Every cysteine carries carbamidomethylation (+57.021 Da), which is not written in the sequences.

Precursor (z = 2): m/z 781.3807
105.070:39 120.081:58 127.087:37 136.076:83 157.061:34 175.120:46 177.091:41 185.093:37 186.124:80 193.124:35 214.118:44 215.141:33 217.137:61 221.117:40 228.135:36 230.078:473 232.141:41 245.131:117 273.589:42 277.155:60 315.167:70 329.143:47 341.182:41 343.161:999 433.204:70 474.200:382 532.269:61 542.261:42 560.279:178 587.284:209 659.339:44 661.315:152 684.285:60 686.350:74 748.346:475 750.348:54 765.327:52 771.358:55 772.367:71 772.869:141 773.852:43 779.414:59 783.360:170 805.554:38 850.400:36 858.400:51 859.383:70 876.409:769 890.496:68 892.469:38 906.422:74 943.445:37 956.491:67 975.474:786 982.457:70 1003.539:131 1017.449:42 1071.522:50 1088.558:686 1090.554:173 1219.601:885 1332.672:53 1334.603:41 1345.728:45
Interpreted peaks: 175.120 [y1] | 433.204 [y3] | 532.269 [y4] | 661.315 [y5] | 748.346 [y6] | 876.409 [y7] | 975.474 [y8] | 1088.558 [y9] | 1219.601 [y10] | 1332.672 [y11] | 230.078 [b2] | 343.161 [b3] | 474.200 [b4] | 587.284 [b5] | 686.350 [b6] | 858.400 [y7-H2O] | 859.383 [y7-NH3] | 1071.522 [y9-NH3] | 315.167 [a3] | 772.367 [p-H2O++] | 772.869 [p-NH3++] | 217.137 [internal IM-CO] | 228.135 [internal VQ] | 245.131 [internal IM]
Best hit: NDIMLVQSEVEER (prob. 99%)
Modified residues: none
Formula: C64H108N18O25S
Monoisotopic mass: 1560.7454 Da
Mass error: +0.9 ppm
Explained intensity: 74%
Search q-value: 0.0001
From protein: Protocadherin 17 (Predicted) (Pcdh17, A6HU20)
Organism: Rattus norvegicus
Observed mass: 1560.747 Da
Residues the ladder does not order: N1-D2

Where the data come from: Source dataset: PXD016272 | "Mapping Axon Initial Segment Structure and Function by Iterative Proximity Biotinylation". The material is from Rattus norvegicus. Recorded for this sample: strain: Sprague-Dawley; material: primary hippocampal neurons; extract: streptavidin pull-down of biotinylated proteins. Proteins were subjected to digestion with trypsin. MS2 fragmentation method: HCD.